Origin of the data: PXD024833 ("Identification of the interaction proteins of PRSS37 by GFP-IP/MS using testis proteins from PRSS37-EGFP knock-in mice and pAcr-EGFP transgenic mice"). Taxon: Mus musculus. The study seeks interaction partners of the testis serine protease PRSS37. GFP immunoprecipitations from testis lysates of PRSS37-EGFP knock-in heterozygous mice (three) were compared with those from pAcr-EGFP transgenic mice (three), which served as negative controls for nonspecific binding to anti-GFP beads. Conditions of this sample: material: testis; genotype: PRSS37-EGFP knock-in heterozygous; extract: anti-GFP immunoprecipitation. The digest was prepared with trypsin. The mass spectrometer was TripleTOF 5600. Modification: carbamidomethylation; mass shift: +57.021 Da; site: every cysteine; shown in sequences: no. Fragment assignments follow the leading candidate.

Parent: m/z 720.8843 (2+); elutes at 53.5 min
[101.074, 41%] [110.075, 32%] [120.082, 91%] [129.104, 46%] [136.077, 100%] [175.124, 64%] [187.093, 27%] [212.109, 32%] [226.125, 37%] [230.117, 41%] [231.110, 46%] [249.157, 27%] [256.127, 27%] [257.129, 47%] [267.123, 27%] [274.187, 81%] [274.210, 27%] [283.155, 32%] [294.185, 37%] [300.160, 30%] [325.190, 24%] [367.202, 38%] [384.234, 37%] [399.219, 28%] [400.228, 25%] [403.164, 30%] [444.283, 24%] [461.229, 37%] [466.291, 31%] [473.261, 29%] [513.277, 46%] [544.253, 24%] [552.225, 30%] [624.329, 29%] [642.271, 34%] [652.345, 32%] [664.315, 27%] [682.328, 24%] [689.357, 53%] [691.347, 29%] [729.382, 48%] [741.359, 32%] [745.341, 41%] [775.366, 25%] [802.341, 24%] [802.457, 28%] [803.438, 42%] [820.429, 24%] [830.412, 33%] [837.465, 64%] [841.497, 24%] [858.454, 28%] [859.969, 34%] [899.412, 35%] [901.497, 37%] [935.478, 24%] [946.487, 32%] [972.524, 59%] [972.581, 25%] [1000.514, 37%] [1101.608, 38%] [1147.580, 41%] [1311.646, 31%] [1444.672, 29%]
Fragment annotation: y2 = 294.185; b3 = 384.234; b4 = 513.277; b7 = 837.465; b8 = 1000.514; b9 = 1147.580; b3-NH3 = 367.202; b7-NH3 = 820.429; a8 = 972.524; imm. F = 120.082; imm. Y = 136.077
Suggested sequence: RINEPINYFFK - near certain
Mods: none; Theoretical neutral mass: 1439.7561 Da; Intensity explained: 24%; Backbone bonds with an ion: 5 of 10; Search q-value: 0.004; From protein: Dynein axonemal heavy chain 8 (Dnah8, Q91XQ0); Taxon: Mus musculus; Neutral mass: 1439.754 Da; Order not fixed by the main ion series: R1-N3, P5-N7, F10-K11